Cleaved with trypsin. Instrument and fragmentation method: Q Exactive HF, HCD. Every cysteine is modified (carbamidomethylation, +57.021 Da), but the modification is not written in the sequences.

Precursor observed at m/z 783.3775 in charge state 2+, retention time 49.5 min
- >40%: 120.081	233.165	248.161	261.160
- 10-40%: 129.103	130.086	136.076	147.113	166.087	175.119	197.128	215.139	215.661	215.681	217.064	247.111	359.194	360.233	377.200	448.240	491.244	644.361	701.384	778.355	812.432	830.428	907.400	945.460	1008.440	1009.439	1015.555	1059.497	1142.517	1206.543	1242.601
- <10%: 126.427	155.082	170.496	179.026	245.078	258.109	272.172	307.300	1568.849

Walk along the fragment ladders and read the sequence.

The precursor appears at m/z 783.3775 with charge 2+; its neutral mass is 1564.740 Da.

Reading from the C-terminal end, the y series starts at water plus a proton (19.018):
y1 147.113: +128.095 = K
y2 248.161: +101.048 = T
y3 377.200: +129.039 = E
y4 448.240: +71.040 = A
y6 644.361: +196.121 = a gap, perhaps P + V
y7 701.384: +57.023 = G
y8 830.428: +129.044 = E
y9 945.460: +115.032 = D
y10 1059.497: +114.037 = N
y11 1206.543: +147.046 = M(+15.99)
MH+ - last y ion: 359.20 = a gap that this step does not resolve

b series, read from the N-terminus, beginning at a proton (1.007):
b2 261.160: +260.153 = a gap, perhaps F + L/I
b3 360.233: +99.073 = V

These steps get as far as (260.153 Da)VM[+15.9949]NDEG(196.121 Da)AETK, leaving the gaps open.

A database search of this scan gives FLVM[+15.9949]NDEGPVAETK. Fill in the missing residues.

260.153: FL, 260.152 by calculation
196.121: PV, 196.121 by calculation
Whole peptide: calculated 1564.744 Da, measured 1564.740.

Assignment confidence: secure
Ions assigned: 120.08 imm. F | 129.10 y_1-H2O | 130.09 y_1-NH3 | 147.11 y_1 | 155.08 int(GP) | 197.13 int(PV) | 233.17 a_2 | 245.08 int(DE) | 247.11 int(VM[+15.9949]) | 248.16 y_2 | 261.16 b_2 | 359.19 y_3-H2O | 360.23 b_3 | 377.20 y_3 | 448.24 y_4 | 644.36 y_6 | 701.38 y_7 | 830.43 y_8 | 945.46 y_9 | 1059.50 y_10 | 1206.54 y_11